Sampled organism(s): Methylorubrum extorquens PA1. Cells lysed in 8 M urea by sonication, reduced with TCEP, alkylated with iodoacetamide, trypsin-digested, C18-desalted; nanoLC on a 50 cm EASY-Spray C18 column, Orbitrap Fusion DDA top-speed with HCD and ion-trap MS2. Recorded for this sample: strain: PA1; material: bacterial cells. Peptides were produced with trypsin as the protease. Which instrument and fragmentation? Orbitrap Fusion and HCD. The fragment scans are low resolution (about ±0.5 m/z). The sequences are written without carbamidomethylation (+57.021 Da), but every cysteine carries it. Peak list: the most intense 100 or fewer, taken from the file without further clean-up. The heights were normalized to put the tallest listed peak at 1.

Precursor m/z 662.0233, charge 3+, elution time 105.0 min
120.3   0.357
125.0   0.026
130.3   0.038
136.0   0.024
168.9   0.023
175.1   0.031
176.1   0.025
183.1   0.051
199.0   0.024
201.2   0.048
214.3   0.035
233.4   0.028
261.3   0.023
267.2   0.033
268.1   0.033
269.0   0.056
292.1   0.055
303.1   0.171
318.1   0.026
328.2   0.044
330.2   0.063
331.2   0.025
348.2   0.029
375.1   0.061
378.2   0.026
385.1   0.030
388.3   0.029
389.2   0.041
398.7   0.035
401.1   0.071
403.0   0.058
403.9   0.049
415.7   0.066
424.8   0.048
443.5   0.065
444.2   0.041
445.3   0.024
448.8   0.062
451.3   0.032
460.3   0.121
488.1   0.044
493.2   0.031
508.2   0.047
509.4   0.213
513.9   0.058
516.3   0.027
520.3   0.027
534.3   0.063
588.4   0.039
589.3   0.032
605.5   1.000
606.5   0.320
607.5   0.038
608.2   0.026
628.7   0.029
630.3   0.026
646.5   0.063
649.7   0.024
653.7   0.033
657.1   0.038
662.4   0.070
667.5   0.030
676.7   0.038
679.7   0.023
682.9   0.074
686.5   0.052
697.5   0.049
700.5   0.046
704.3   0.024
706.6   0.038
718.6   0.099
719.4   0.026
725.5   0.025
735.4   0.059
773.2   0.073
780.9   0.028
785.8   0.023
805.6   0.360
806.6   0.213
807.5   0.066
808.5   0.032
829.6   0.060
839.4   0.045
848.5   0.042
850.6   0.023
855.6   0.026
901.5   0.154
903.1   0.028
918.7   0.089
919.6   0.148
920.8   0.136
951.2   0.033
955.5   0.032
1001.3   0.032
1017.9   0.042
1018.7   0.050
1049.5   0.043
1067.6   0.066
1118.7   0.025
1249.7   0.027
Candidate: QYIGADSLAFLSIPGLYR
P(correct): 0.99
Lower-ranked matches: none
Precursor mass error: +0.8 ppm | Explained intensity: 48% | Bond coverage: 7 of 17 | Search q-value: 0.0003 | From protein: Amidophosphoribosyltransferase (purF, A0A1S1P706) | Neutral mass: 1983.048 Da | Order not shown by the fragments: Q1-S7, P14-R18
Fragment assignments:
  120.3 immonium F
  303.1 y5++
  388.3 b3-NH3
  460.3 b9++
  588.4 y5-NH3
  605.5 y5
  606.5 y5 13C
  700.5 y6-H2O
  718.6 y6
  719.4 y6 13C
  735.4 b7
  805.6 y7
  806.6 y7 13C
  848.5 b8
  901.5 b9-H2O
  918.7 y8
  919.6 b9